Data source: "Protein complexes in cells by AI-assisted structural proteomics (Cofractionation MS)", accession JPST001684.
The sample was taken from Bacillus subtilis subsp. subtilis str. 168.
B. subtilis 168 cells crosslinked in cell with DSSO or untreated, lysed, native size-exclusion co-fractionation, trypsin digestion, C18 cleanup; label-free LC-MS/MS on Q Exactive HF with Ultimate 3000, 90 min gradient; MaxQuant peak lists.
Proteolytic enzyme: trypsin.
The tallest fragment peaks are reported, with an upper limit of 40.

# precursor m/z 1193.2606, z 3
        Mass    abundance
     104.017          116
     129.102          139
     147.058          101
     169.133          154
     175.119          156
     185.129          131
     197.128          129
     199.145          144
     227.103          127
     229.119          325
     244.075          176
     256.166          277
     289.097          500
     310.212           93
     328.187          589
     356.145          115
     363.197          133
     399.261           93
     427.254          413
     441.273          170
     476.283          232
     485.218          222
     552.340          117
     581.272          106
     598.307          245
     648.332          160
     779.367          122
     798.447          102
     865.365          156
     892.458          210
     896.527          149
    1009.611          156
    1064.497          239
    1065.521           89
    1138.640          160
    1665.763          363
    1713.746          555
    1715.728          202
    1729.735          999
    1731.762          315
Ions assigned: 147.058 a(1), 175.119 y(1), 289.097 b(2), 310.212 int PVL, 328.187 int VEV, 356.145 int PEE, 363.197 y(3), 427.254 int VEVV, 441.273 int EVVI, 476.283 y(4), 485.218 b(4), 552.340 int PVLLE, 581.272 b(5)-NH3, 598.307 b(5), 648.332 y(6), 779.367 y(7), 865.365 y(15)++, 892.458 y(8), 1064.497 y(10), 1729.735 y(15)
Proposed peptides:
1. C[+71.0371]NPVLLEPIMKVEVVIPEEYM[+15.9949]GDIMGDITSR - high
2. C[+71.0371]NPVLLEPIM[+15.9949]KVEVVIPEEYMGDIMGDITSR - very low
From protein: Elongation factor G (fusA, P80868) | Location: 595-625 | Neutral mass: 3576.760 Da